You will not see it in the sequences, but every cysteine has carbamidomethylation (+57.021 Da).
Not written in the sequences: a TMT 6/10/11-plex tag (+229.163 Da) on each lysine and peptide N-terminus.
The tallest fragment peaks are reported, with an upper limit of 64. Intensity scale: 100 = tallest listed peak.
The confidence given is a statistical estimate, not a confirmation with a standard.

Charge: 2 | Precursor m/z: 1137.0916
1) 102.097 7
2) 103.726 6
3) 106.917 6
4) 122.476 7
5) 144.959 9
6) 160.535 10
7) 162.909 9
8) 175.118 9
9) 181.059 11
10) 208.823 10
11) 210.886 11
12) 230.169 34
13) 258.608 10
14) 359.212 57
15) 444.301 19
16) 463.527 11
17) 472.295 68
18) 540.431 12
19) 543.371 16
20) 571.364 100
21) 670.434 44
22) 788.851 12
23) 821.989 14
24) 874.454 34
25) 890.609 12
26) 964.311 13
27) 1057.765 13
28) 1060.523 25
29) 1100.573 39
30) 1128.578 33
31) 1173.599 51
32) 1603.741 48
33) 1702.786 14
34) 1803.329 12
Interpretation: ELVVSNNDIGEAGVQALCR
Reliability: 0.90
PTMs: only the fixed ones | Molecular formula: C92[13C]4H162N27[15N]O33S | Monoisotopic mass: 2272.1684 Da | Precursor mass error: +0.1 ppm | Intensity explained: 73% | Bond coverage: 8 of 18 | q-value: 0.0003 | From protein: Ribonuclease inhibitor (RNH1, A0ABI7W5Q9) | Species: Felis catus | Measured neutral mass: 2272.169 Da
Explained peaks: y1 = 175.118 | y8 = 874.454 | y10 = 1060.523 | y11 = 1173.599 | y15 = 1603.741 | b1 = 359.212 | b2 = 472.295 | b3 = 571.364 | b4 = 670.434 | b8 = 1100.573 | a2 = 444.301 | a3 = 543.371 | parent-NH3²⁺ = 1128.578 | tag ion = 230.169

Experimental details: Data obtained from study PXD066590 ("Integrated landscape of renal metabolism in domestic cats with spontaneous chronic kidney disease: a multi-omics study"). Sampled organism(s): Felis catus. Recorded for this sample: material: kidney cortex. Protein digestion was performed with trypsin. Data were collected on Orbitrap Fusion Lumos.